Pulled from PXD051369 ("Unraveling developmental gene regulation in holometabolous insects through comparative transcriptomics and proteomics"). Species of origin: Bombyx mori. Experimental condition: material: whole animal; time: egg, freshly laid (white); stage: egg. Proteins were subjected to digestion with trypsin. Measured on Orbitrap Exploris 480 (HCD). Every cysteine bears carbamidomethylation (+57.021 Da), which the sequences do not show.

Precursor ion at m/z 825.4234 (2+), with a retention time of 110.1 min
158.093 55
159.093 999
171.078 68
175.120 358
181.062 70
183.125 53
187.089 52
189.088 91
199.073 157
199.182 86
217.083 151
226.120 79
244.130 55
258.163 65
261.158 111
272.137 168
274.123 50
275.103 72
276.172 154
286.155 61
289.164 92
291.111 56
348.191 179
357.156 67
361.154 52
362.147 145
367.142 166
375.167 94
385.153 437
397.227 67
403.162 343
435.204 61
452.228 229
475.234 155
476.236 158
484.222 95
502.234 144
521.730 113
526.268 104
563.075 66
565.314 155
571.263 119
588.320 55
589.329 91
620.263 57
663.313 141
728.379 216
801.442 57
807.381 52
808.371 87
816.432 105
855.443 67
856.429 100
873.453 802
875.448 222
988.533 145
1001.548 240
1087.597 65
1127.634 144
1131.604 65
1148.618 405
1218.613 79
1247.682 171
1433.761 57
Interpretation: [Acetyl]-SSWVFKPLWESNK, probability 85%
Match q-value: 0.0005 | Protein match: 30K protein 24 (101735775, H9B457) | Location: 131-143 | Organism: Bombyx mori | Measured neutral mass: 1648.832 Da | Stretches of unproven order: S1-S2, P7-L8, W9-E10, N12-K13
Ion assignments:
ion	m/z
immonium W	159.09
a2	189.09
b2-18	199.07
b2	217.08
y2-17	244.13
internal WV-28	258.16
y2	261.16
internal SW	274.12
internal FK	276.17
internal WV	286.16
y3	348.19
a3	375.17
b3-18	385.15
internal PLW	397.23
b3	403.16
b4-18	484.22
b4	502.23
internal PLWE	526.27
y5	663.31
y7-18	855.44
y7	873.45
y8	1001.55
y9	1148.62
y10	1247.68
y11	1433.76